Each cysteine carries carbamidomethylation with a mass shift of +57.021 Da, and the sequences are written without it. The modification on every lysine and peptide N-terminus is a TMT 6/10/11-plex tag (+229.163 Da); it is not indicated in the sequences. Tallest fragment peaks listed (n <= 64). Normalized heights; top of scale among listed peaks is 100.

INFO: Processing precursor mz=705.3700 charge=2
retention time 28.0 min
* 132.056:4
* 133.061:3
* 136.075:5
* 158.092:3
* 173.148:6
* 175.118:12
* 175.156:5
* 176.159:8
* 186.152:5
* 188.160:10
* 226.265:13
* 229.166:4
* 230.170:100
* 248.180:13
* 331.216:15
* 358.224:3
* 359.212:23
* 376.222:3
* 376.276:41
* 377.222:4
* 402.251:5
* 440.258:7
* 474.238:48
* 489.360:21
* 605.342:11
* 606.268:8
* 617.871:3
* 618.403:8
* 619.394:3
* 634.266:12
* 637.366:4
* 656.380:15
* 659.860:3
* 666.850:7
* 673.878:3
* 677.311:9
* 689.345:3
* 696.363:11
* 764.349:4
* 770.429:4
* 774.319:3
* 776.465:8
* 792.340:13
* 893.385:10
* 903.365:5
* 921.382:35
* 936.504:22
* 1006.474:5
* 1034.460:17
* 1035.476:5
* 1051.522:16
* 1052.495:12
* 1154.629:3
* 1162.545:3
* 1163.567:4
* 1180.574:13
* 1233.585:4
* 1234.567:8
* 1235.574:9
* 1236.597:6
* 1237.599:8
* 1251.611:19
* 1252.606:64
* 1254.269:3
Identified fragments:
* 376.276 = y1 +K
* 489.360 = y2 +L
* 618.403 = y3 +E
* 776.465 = y5 +AS
* 936.504 = y6 +C
* 1051.522 = y7 +D
* 359.212 = b1 +E
* 474.238 = b2 +D
* 634.266 = b3 +C
* 792.340 = b5 +AS
* 921.382 = b6 +E
* 1034.460 = b7 +L
* 774.319 = b5-H2O
* 903.365 = b6-H2O
* 331.216 = a1
* 606.268 = a3
* 764.349 = a5
* 893.385 = a6
* 1006.474 = a7
* 696.363 = precursor-H2O^2
* 230.170 = whole tag
Candidate: EDCASELK
Probability: 99%
Modifications: only the fixed ones
Elemental formula: C53[13C]8H102N12[15N]2O21S
Calculated monoisotopic mass: 1408.7274 Da
Matched intensity: 55%
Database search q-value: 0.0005
Protein: Centromere protein M (CENPM, Q9NSP4)
Location: 38-45
Organism: Homo sapiens
Observed mass: 1408.725 Da

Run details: The sample was prepared from Homo sapiens. The sample: strain: SaOS-2; material: osteosarcoma cells; tmt mix: MST4 overexpression and empty vector control, three replicates each. Peptides were produced with trypsin as the protease. Acquisition details: instrument Orbitrap Fusion, fragmentation HCD.